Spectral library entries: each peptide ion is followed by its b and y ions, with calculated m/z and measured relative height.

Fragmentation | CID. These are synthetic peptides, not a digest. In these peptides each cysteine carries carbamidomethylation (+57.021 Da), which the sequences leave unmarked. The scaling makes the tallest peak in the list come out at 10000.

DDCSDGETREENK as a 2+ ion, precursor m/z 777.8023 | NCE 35
261.156  1293 = y2 | 388.698  1781 = y6++ | 391.092  631 = b3 | 481.731  830 = y8++ | 518.685  1011 = b9++ |
662.775  10000 = y11++ | 962.454  6514 = y8 | 1036.364  2001 = b9 | 1077.481  1021 = y9 | 1164.513  1112 = y10 |
1294.449  9067 = b11 | 1408.492  784 = b12

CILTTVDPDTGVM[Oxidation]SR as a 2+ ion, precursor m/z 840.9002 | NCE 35
262.151  206 = y2 | 274.122  587 = b2 | 387.206  1224 = b3 | 391.179  89 = y7++ | 409.186  783 = y3 |
488.254  881 = b4 | 497.219  92 = y9++ | 508.255  194 = y4 | 565.276  772 = y5 | 589.301  834 = b5 |
597.277  346 = y11++ | 647.801  207 = y12++ | 666.324  1143 = y6 | 688.370  1864 = b6 | 704.343  1213 = y13++ |
760.885  346 = y14++ | 781.351  715 = y7 | 803.397  4866 = b7 | 878.404  8701 = y8 | 993.431  10000 = y9 |
1015.477  464 = b9 | 1092.499  3083 = y10 | 1116.524  264 = b10 | 1173.546  114 = b11 | 1193.547  2463 = y11 |
1272.614  388 = b12 | 1294.594  2495 = y12 | 1407.678  1122 = y13 | 1419.649  253 = b13 | 1506.682  195 = b14

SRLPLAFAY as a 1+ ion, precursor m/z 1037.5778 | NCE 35
357.224  1593 = b3 | 400.187  433 = y3 | 454.277  205 = b4 | 471.224  497 = y4 | 567.361  1332 = b5 |
584.308  590 = y5 | 638.398  2363 = b6 | 681.361  4021 = y6 | 785.467  3604 = b7 | 794.445  2164 = y7 |
856.504  10000 = b8 | 950.546  922 = y8

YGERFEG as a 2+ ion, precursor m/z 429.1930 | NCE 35
205.082  166 = y2 | 221.092  1527 = b2 | 327.156  210 = b5++ | 347.661  125 = y6++ | 350.135  528 = b3 |
352.150  314 = y3 | 391.677  10000 = b6++ | 506.236  828 = b4 | 508.251  1345 = y4 | 637.294  2844 = y5 |
653.304  1227 = b5 | 694.315  3955 = y6 | 782.347  537 = b6

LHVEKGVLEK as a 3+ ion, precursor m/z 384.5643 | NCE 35
126.079  6 = b2++ | 147.113  955 = y1 | 195.123  80 = y3++ | 240.134  320 = b4++ | 251.150  3484 = b2 |
273.168  248 = y5++ | 276.155  331 = y2 | 304.182  228 = b5++ | 337.216  580 = y6++ | 350.219  886 = b3 |
382.227  5 = b7++ | 389.239  1104 = y3 | 401.737  332 = y7++ | 438.769  482 = b8++ | 451.271  10000 = y8++ |
479.261  782 = b4 | 488.308  381 = y4 | 503.290  1246 = b9++ | 519.801  2678 = y9++ | 545.329  1460 = y5 |
607.356  587 = b5 | 664.378  84 = b6 | 673.424  467 = y6 | 763.446  82 = b7 | 802.467  151 = y7 |
876.530  21 = b8 | 901.535  15 = y8

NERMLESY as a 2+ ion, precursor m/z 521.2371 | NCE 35
182.081  3916 = y1 | 244.093  539 = b2 | 266.121  23 = b4++ | 269.113  6450 = y2 | 322.663  136 = b5++ |
387.184  370 = b6++ | 398.156  1617 = y3 | 400.194  804 = b3 | 430.700  3330 = b7++ | 464.216  229 = y7++ |
511.240  453 = y4 | 531.234  750 = b4 | 642.280  1521 = y5 | 644.318  5537 = b5 | 773.361  10000 = b6 |
798.381  1399 = y6 | 860.393  5107 = b7 | 927.424  87 = y7

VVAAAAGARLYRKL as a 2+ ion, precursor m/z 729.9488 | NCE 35
260.197  80 = y2 | 270.181  233 = b3 | 341.218  170 = b4 | 384.230  207 = b9++ | 412.255  192 = b5 |
416.298  102 = y3 | 460.295  39 = y7++ | 483.293  153 = b6 | 488.806  87 = y8++ | 522.303  37 = b11++ |
524.325  96 = y9++ | 540.314  77 = b7 | 559.843  125 = y10++ | 579.361  228 = y4 | 595.362  115 = y11++ |
600.354  1296 = b12++ | 611.351  110 = b8 | 630.880  386 = y12++ | 664.401  10000 = b13++ | 680.415  126 = y13++ |
692.445  370 = y5 | 767.452  265 = b9 | 848.547  61 = y6 | 880.536  142 = b10 | 919.584  34 = y7 |
976.605  110 = y8 | 1043.600  264 = b11 | 1047.642  108 = y9 | 1118.679  87 = y10 | 1189.716  34 = y11 |
1199.701  77 = b12 | 1260.754  62 = y12 | 1359.822  2 = y13

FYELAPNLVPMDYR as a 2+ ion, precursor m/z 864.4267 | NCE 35
311.139  245 = b2 | 338.182  385 = y2 | 440.182  530 = b3 | 447.231  42 = y7++ | 453.209  53 = y3 |
504.253  481 = y8++ | 553.266  634 = b4 | 584.250  103 = y4 | 588.298  130 = y10++ | 624.303  2383 = b5 |
681.302  7173 = y5 | 709.361  282 = y12++ | 721.356  147 = b6 | 780.371  1047 = y6 | 835.398  190 = b7 |
893.455  186 = y7 | 948.483  728 = b8 | 1007.498  151 = y8 | 1047.551  4802 = b9 | 1104.551  10000 = y9 |
1144.604  52 = b10 | 1175.588  1475 = y10 | 1275.644  70 = b11 | 1288.672  503 = y11 | 1390.671  278 = b12 |
1417.714  78 = y12 | 1553.734  106 = b13 | 1580.778  23 = y13

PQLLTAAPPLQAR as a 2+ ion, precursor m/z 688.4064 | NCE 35
226.119  958 = b2 | 246.156  80 = y2 | 339.203  1626 = b3 | 341.206  44 = y6++ | 374.215  150 = y3 |
376.724  11 = y7++ | 412.243  23 = y8++ | 452.287  1469 = b4 | 487.299  48 = y4 | 519.309  76 = y10++ |
553.334  723 = b5 | 575.851  44 = y11++ | 584.352  293 = y5 | 624.372  1587 = b6 | 639.880  55 = y12++ |
681.404  10000 = y6 | 695.409  1350 = b7 | 752.441  3965 = y7 | 792.461  154 = b8 | 823.478  2717 = y8 |
889.514  23 = b9 | 924.526  3970 = y9 | 1002.598  138 = b10 | 1037.610  1454 = y10 | 1130.657  135 = b11 |
1150.694  1230 = y11 | 1201.694  111 = b12 | 1278.753  8 = y12

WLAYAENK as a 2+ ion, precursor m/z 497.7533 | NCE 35
147.113  17 = y1 | 261.156  391 = y2 | 300.171  2881 = b2 | 348.172  21 = y6++ | 371.208  1154 = b3 |
390.198  172 = y3 | 404.714  4 = y7++ | 461.235  616 = y4 | 534.271  254 = b4 | 605.308  149 = b5 |
624.299  2008 = y5 | 695.336  10000 = y6 | 734.351  257 = b6 | 808.420  594 = y7 | 848.394  65 = b7

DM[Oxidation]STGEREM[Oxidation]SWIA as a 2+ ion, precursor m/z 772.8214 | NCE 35
263.070  106 = b2 | 350.102  41 = b3 | 389.218  88 = y3 | 397.161  24 = b7++ | 451.149  52 = b4 |
476.250  74 = y4 | 508.171  35 = b5 | 519.240  22 = y8++ | 535.200  59 = b9++ | 578.716  78 = b10++ |
598.274  80 = y10++ | 623.286  136 = y5 | 637.213  190 = b6 | 671.756  4917 = b11++ | 715.308  496 = y12++ |
728.298  10000 = b12++ | 752.328  85 = y6 | 793.315  209 = b7 | 908.429  186 = y7 | 922.357  228 = b8 |
1037.472  41 = y8 | 1069.392  637 = b9 | 1094.494  255 = y9 | 1156.425  405 = b10 | 1195.541  102 = y10 |
1282.573  269 = y11 | 1342.504  954 = b11

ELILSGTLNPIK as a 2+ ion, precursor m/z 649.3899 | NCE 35
243.134  1816 = b2 | 260.197  138 = y2 | 343.216  9 = y6++ | 356.218  2466 = b3 | 357.250  3513 = y3 |
415.243  63 = y8++ | 469.302  1235 = b4 | 471.293  4324 = y4 | 471.785  4324 = y9++ | 528.327  1631 = y10++ |
556.334  1715 = b5 | 584.377  1411 = y5 | 613.356  384 = b6 | 685.424  1284 = y6 | 714.403  504 = b7 |
742.446  8213 = y7 | 827.487  1202 = b8 | 829.478  10000 = y8 | 941.530  1665 = b9 | 942.562  7080 = y9 |
1038.583  136 = b10 | 1055.646  1598 = y10 | 1151.667  688 = b11

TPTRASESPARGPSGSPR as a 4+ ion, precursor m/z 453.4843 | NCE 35
175.119  19 = y1 | 180.106  11 = y3++ | 199.108  543 = b2 | 208.616  4 = y4++ | 228.632  102 = b4++ |
264.150  135 = b5++ | 271.816  10 = y8+++ | 272.172  86 = y2 | 300.155  39 = b3 | 307.666  505 = b6++ |
327.846  4077 = y10+++ | 356.856  1744 = y11+++ | 359.204  90 = y3 | 372.188  1282 = b7++ | 385.535  163 = b11+++ |
399.871  84 = y12+++ | 404.542  41 = b12+++ | 407.220  614 = y8++ | 415.704  2119 = b8++ | 416.225  2119 = y4 |
436.893  9 = b13+++ | 442.738  1147 = y9++ | 456.257  14 = b4 | 464.230  29 = b9++ | 465.904  50 = b14+++ |
491.265  7891 = y10++ | 503.257  73 = y5 | 504.594  548 = y15+++ | 513.922  55 = b16+++ | 527.294  296 = b5 |
534.781  5264 = y11++ | 538.276  9546 = y16+++ | 546.273  32 = b17+++ | 570.627  10000 = y17+++ | 599.302  1181 = y12++ |
600.310  154 = y6 | 606.310  47 = b12++ | 614.326  285 = b6 | 642.818  344 = y13++ | 657.331  136 = y7 |
678.337  165 = y14++ | 698.352  12 = b14++ | 726.863  98 = b15++ | 743.368  486 = b7 | 770.379  21 = b16++ |
813.433  56 = y8 | 830.400  383 = b8 | 884.470  4 = y9

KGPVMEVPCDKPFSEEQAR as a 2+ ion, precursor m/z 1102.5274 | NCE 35
374.215  199 = y3 | 382.245  157 = b4 | 503.257  368 = y4 | 513.285  404 = b5 | 546.278  11 = y9++ |
557.257  67 = b10++ | 621.305  21 = b11++ | 632.300  115 = y5 | 642.328  495 = b6 | 669.831  46 = b12++ |
683.806  44 = y11++ | 719.332  201 = y6 | 732.333  58 = y12++ | 741.396  2844 = b7 | 743.365  67 = b13++ |
781.867  170 = y13++ | 838.449  136 = b8 | 846.388  143 = y14++ | 851.402  65 = b15++ | 866.400  256 = y7 |
911.909  262 = y15++ | 961.443  99 = y16++ | 963.453  2167 = y8 | 979.953  160 = b17++ | 998.480  100 = b9 |
1009.969  1310 = y17++ | 1015.471  383 = b18++ | 1038.480  3745 = y18++ | 1091.548  4646 = y9 | 1113.507  1859 = b10 |
1206.575  353 = y10 | 1241.602  851 = b11 | 1366.606  307 = y11 | 1463.658  10000 = y12 | 1485.723  124 = b13 |
1562.727  1349 = y13 | 1572.755  46 = b14 | 1691.769  638 = y14 | 1701.797  253 = b15 | 1822.810  403 = y15 |
1830.840  138 = b16 | 1921.878  81 = y16 | 1958.899  62 = b17